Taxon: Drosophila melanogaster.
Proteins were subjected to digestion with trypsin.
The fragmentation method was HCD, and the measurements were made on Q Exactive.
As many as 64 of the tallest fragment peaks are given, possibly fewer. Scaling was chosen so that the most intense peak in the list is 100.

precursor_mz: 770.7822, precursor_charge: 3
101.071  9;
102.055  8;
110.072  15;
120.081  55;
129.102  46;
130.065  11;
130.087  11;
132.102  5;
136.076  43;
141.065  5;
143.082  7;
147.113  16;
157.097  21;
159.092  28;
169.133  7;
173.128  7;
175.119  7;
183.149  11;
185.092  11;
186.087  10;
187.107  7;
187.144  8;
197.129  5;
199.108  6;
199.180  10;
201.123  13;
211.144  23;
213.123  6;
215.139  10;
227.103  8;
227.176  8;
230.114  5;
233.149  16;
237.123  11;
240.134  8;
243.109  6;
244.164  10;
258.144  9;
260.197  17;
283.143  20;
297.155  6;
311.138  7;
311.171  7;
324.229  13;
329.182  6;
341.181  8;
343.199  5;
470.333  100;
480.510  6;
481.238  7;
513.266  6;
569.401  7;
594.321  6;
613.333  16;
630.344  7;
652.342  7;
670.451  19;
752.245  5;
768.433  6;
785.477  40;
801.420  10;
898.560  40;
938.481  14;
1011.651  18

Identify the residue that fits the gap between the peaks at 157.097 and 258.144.
Here the gap is 101.047, a match for threonine (T) with its residue mass of 101.048.

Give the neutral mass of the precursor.
2309.325 Da, where the mass equals 3 times (m/z − 1.00728).

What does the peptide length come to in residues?
Residues: 24.

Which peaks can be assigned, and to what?
y1 147.113, y2 260.197, y3++ 187.144, y4 470.333, y5 569.401, y6 670.451, y7 785.477, y8 898.560, y9 1011.651, b2 157.097, b3 258.144, b7 630.344, y1-NH3 130.087, b3-H2O 240.134, b4-H2O 341.181, a2 129.102, VP-CO internal 169.133, VT-CO internal 173.128, PL-CO internal 183.149, GQ internal 186.087, VP internal 197.129, LL-CO internal 199.180, VT internal 201.123, PL internal 211.144, TL internal 215.139, LL internal 227.176, GQG internal 243.109, PLL internal 324.229, SALG internal 329.182, immonium Q 101.071

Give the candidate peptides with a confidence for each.
#1 GVTTSALGVGQGGTLLLDTVPLLK (secure)

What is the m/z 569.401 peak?
m/z 569.401 represents y5, namely the last 5 residues (VPLLK), charge 1+.